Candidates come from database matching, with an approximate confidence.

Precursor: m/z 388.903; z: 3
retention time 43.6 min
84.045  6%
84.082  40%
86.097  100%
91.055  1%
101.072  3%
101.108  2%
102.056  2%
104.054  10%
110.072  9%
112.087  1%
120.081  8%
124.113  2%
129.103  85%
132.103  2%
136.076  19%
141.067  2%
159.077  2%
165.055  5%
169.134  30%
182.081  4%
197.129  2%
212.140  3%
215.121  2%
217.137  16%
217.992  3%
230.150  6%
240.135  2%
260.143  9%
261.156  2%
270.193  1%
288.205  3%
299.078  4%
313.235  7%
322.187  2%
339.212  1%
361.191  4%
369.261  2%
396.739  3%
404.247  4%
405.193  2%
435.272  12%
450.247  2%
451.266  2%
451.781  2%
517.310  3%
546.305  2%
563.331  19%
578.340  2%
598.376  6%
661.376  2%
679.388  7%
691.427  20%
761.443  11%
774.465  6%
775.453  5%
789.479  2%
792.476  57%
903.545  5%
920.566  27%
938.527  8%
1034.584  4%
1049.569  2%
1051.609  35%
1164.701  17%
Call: LMKTKQFRL (near certain, 99%)
Chemical formula: C53H93N15O12S | Monoisotopic mass: 1163.6849 Da | Share of listed intensity explained: 64% | Backbone bonds with an ion: 8 of 8 | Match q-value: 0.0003 | Protein's organism: Homo sapiens | Precursor neutral mass: 1163.687 Da
Assignments: 84.05 [imm Q-NH3], 84.08 [imm K-NH3], 86.10 [imm L/I], 101.07 [imm Q], 101.11 [imm K], 104.05 [imm M], 112.09 [imm R-NH3], 120.08 [imm F], 132.10 [y1], 212.14 [internal KT-H2O], 217.14 [a2], 230.15 [internal KT], 260.14 [internal MK], 270.19 [y2-H2O], 288.21 [y2], 361.19 [internal MKT], 396.74 [y6 2+], 435.27 [y3], 451.78 [y7-H2O 2+], 517.31 [b8 2+], 546.31 [y4-NH3], 563.33 [y4], 691.43 [y5], 774.47 [y6-H2O], 775.45 [y6-NH3], 792.48 [y6], 903.55 [y7-NH3], 920.57 [y7], 1034.58 [y8-NH3], 1051.61 [y8], 1164.70 [precursor]

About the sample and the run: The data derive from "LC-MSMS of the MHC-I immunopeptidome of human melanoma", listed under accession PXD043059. The sample derives from Homo sapiens. The sample: extract: MHC class I immunoprecipitated peptides. No protease was used to prepare these peptides. Instrument | orbitrap.